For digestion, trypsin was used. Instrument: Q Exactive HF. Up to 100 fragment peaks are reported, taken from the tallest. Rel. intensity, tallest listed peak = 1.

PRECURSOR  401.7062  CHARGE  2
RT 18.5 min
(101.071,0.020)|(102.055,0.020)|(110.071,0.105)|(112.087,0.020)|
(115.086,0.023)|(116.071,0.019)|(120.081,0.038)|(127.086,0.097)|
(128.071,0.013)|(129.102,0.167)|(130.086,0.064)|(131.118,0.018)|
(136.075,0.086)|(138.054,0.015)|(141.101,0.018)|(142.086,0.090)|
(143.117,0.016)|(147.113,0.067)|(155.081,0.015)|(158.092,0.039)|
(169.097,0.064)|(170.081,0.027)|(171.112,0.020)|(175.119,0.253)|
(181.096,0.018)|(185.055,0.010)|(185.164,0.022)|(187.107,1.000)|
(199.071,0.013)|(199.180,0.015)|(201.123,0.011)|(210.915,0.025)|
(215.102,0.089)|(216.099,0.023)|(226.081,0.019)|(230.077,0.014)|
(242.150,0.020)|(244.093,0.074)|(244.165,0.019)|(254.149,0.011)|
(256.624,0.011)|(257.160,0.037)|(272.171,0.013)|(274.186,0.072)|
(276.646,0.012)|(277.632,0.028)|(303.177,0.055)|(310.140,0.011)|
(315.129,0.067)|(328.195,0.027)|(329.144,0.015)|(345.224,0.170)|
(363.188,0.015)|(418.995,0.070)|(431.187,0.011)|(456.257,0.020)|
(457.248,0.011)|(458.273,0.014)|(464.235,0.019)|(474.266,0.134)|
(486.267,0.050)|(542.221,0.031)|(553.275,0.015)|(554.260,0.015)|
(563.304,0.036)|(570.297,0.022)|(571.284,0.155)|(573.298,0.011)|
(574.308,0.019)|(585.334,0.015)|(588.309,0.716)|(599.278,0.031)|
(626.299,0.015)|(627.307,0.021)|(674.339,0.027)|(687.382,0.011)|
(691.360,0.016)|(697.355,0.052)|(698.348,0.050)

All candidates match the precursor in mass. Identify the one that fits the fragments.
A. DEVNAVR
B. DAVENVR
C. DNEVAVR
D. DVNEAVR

The answer is D, DVNEAVR. Ion types: b and y; matched: 4 for A, 3 for B, 5 for C and 8 for D.

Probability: 0.99
What each peak is:
ion	m/z
E immonium	102.055
R-NH3 immonium	112.087
AV-CO internal	143.117
y1-NH3	158.092
AV internal	171.112
y1	175.119
a2	187.107
b2	215.102
NE-CO internal	216.099
NE-H2O internal	226.081
NE internal	244.093
y2-NH3	257.160
y2	274.186
NEA internal	315.129
y3-NH3	328.195
b3	329.144
y3	345.224
y4-H2O	456.257
y4	474.266
y5-H2O	570.297
y5-NH3	571.284
y5	588.309
y6	687.382